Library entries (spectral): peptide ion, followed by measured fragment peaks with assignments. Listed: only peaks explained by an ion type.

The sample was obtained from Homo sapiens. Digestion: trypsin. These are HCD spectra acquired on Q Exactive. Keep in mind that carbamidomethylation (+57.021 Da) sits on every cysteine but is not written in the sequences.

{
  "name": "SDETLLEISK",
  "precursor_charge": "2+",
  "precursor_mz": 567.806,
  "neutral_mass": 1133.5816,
  "mass_to_charge": [84.045, 84.081, 86.097, 102.056, 129.104, 130.088, 147.115, 175.071, 203.068, 234.147, 332.114, 347.235, 476.274, 589.360, 702.449, 803.494, 932.528],
  "relInt": [17, 15, 100, 14, 25, 10, 19, 10, 17, 9, 4, 7, 6, 13, 8, 9, 7],
  "assignment": ["E-H2O immonium", "K-NH3 immonium", "L/I immonium", "E immonium", "y1-H2O", "y1-NH3", "y1", "a2", "b2", "y2", "b3", "y3", "y4", "y5", "y6", "y7", "y8"]
}
Posterior probability: 99%

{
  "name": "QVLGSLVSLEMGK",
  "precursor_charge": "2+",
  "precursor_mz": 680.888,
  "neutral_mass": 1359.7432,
  "mass_to_charge": [101.072, 102.056, 104.054, 129.104, 130.088, 147.112, 200.143, 204.137, 210.127, 228.138, 485.278, 664.344, 671.880, 672.366, 763.408, 1020.540, 1133.631],
  "relInt": [77, 82, 64, 100, 45, 78, 89, 68, 29, 59, 39, 57, 44, 32, 31, 46, 57],
  "assignment": ["a1", "E immonium", "M immonium", "y1-H2O", "y1-NH3", "y1", "a2", "y2", "b2-H2O", "b2", "b5", "y6", "prec-H2O^2", "prec-NH3^2", "y7", "y10", "y11"]
}
Posterior probability: 99%

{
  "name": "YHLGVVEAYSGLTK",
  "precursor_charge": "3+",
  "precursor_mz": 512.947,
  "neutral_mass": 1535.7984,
  "mass_to_charge": [110.072, 129.104, 130.088, 136.077, 143.120, 147.114, 171.115, 201.125, 229.120, 230.153, 248.164, 251.105, 301.133, 326.173, 414.217, 418.268, 471.239, 505.305, 542.315, 570.309, 668.370, 739.409, 798.433, 850.433, 868.446],
  "relInt": [18, 47, 17, 100, 7, 32, 18, 15, 14, 9, 29, 6, 23, 8, 15, 16, 15, 44, 18, 47, 38, 30, 22, 8, 17],
  "assignment": ["H immonium", "y1-H2O", "y1-NH3", "Y immonium", "int LG-CO", "y1", "int LG", "y4-NH3^2", "int VE", "y2-H2O", "y2", "int YS", "b2", "y6-NH3^2", "b3", "y4", "b4", "y5", "a5", "b5", "y6", "y7", "b7", "y8-H2O", "y8"]
}
Posterior probability: 99%

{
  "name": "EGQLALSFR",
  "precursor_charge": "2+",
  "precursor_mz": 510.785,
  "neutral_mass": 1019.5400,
  "mass_to_charge": [84.045, 86.097, 101.072, 102.056, 120.082, 158.094, 169.063, 175.121, 297.122, 315.129, 409.225, 410.214, 522.312, 593.348, 706.437],
  "relInt": [22, 100, 28, 26, 29, 5, 6, 13, 27, 8, 16, 8, 22, 34, 20],
  "assignment": ["E-H2O immonium", "L/I immonium", "Q immonium", "a1", "F immonium", "y1-NH3", "b2-H2O", "y1", "b3-H2O", "b3", "y3", "b4-H2O", "y4", "y5", "y6"]
}
Posterior probability: 99%